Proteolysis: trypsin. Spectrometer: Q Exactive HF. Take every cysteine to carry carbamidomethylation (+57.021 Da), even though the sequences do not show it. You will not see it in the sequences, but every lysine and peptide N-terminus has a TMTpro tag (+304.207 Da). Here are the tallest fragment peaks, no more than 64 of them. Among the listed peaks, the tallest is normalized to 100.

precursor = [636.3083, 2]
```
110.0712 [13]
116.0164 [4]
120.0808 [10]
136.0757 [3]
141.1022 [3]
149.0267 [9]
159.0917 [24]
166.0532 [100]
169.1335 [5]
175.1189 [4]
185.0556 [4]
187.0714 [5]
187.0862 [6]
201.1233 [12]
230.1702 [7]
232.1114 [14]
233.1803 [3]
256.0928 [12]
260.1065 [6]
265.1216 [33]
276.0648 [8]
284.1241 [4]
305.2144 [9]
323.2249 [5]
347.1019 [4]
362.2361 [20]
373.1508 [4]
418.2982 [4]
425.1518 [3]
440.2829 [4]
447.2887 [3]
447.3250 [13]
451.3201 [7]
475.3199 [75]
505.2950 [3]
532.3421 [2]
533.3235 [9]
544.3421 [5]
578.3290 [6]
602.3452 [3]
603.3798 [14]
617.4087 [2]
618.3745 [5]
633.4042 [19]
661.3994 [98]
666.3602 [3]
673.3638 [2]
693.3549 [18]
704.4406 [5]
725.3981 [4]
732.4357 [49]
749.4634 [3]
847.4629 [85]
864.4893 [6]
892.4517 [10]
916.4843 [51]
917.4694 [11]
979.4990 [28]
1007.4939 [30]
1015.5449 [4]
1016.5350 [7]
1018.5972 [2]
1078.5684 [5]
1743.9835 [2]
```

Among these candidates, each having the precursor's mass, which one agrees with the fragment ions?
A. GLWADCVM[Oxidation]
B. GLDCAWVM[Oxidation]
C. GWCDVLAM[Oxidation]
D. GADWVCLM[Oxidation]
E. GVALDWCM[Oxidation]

A
Totals of matched b and y ions: 9 for A, 5 for B, 2 for C, 2 for D and 3 for E.

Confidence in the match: 99%
Peak identities:
159.0917 → imm W
166.0532 → y(1)
187.0714 → int(AD)
201.1233 → y(2)-CH4SO
232.1114 → int(CV-CO)
260.1065 → int(CV)
265.1216 → y(2)
276.0648 → int(DC)
305.2144 → intact tag
347.1019 → int(ADC)
362.2361 → b(1)
373.1508 → int(WAD)
425.1518 → y(3)
447.3250 → a(2)
475.3199 → b(2)
633.4042 → a(3)
661.3994 → b(3)
704.4406 → a(4)
732.4357 → b(4)
847.4629 → b(5)
979.4990 → a(6)
1007.4939 → b(6)